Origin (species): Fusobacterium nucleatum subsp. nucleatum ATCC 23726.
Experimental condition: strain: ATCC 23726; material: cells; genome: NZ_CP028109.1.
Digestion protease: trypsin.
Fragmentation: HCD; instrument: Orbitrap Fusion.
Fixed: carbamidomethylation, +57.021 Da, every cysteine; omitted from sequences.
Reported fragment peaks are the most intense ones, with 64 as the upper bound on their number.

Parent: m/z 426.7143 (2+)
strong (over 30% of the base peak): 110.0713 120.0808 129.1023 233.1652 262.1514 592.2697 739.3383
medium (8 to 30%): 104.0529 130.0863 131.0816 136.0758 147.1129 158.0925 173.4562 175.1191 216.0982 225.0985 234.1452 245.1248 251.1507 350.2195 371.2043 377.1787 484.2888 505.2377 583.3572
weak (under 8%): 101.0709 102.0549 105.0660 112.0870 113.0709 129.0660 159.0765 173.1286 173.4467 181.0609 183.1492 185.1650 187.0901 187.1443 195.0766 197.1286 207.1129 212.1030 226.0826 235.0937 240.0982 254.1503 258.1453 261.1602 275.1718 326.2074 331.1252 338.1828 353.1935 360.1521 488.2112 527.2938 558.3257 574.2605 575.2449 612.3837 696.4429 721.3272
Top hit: IFSQDSR (firm)
Elemental formula: C36H57N11O13
Error: +0.4 ppm
Bond coverage: 6 of 6
Species: Fusobacterium nucleatum
Precursor neutral mass: 851.414 Da
Ions assigned: 175.1191 y1, 262.1514 y2, 377.1787 y3, 505.2377 y4, 592.2697 y5, 739.3383 y6, 261.1602 b2, 158.0925 y1-NH3, 245.1248 y2-NH3, 360.1521 y3-NH3, 488.2112 y4-NH3, 575.2449 y5-NH3, 721.3272 y6-H2O, 233.1652 a2, 216.0982 int. SQ, 331.1252 int. SQD, 101.0709 imm. Q, 112.0870 imm. R-NH3, 120.0808 imm. F